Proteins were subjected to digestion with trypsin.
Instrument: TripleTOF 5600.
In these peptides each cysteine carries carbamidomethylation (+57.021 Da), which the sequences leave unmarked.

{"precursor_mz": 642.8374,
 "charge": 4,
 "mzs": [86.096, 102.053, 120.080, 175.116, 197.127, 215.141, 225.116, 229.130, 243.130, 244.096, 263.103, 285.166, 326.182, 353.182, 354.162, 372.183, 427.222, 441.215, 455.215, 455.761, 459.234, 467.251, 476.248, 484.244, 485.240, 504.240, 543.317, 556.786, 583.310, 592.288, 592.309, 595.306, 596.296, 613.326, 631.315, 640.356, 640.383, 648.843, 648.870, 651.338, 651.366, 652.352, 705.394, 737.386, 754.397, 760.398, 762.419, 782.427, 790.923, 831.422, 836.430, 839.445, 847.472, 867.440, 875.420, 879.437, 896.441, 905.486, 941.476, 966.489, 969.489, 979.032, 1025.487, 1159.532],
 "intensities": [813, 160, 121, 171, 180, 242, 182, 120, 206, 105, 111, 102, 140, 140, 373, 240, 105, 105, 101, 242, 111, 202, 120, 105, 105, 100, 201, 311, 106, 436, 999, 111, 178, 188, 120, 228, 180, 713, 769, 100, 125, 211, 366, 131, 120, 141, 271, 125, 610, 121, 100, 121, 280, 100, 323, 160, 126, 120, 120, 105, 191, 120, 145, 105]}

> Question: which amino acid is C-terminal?
R, arginine.

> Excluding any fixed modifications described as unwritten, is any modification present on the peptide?
No modification to report.

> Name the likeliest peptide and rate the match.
{"ELELQFDLGNLLASDRNPPTGLR": "99%"}

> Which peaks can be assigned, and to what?
86.096 immonium L/I
102.053 a1
120.080 immonium F
175.116 y1
215.141 a2
243.130 b2
263.103 internal FD
353.182 internal PPTG
354.162 b3-H2O
372.183 b3
455.761 y8++
467.251 b4-H2O
504.240 internal LQFD
543.317 y5
556.786 y10++
583.310 y11-H2O++
592.309 y11++
595.306 b5-H2O
596.296 b5-NH3
613.326 b5
640.383 y6
648.843 y12++
705.394 y13++
737.386 y7-NH3
760.398 b6
762.419 y14++
782.427 y15-NH3++
790.923 y15++
847.472 y16++
875.420 b7

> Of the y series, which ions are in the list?
y1, y5, y6, y8, y10, y11, y12, y13, y14, y15 and y16.

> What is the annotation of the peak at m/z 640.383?
Peak at m/z 640.383, assigned y6: the last 6 residues (PPTGLR), charge 1+.

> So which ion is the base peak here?
m/z 592.309, ion y11++, the last 11 residues (ASDRNPPTGLR), charge 2+.